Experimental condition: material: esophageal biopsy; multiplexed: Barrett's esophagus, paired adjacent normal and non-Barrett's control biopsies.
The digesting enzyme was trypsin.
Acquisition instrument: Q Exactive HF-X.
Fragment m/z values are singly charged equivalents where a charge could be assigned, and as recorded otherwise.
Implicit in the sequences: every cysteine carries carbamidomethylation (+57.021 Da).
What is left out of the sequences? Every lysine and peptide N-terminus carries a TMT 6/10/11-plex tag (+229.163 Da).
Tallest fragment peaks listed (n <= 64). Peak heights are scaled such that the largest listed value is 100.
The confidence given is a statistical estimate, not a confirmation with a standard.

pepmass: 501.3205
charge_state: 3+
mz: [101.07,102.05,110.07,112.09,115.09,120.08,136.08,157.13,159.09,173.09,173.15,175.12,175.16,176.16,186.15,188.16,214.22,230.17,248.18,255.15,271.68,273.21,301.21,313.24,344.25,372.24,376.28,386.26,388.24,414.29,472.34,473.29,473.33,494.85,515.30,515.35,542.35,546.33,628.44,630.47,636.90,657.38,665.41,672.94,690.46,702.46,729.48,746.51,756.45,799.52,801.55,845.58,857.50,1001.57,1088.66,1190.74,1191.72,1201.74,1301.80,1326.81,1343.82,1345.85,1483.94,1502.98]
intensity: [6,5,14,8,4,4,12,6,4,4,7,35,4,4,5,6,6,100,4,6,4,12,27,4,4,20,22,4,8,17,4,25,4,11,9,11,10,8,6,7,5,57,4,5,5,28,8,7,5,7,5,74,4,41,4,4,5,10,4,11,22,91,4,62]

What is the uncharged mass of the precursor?
In daltons, 1500.940, from (m/z − 1.00728) × 3.

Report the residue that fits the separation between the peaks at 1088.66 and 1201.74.
They sit 113.08 apart, and that matches leucine or isoleucine (L/I) (residue mass 113.08).

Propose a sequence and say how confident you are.
AIQDVTIKR - 0.99

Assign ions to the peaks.
230.17  whole tag
845.58  y5+
657.38  b4+
175.12  y1+
301.21  b1+
414.29  b2+
273.21  a1+
515.35  y2-NH3+
1201.74  y8+
542.35  b3+
112.09  imm. R-NH3
729.48  y4-NH3+
746.51  y4+
101.07  imm. Q
628.44  y3-NH3+
756.45  b5+
857.50  b6+
1088.66  y7+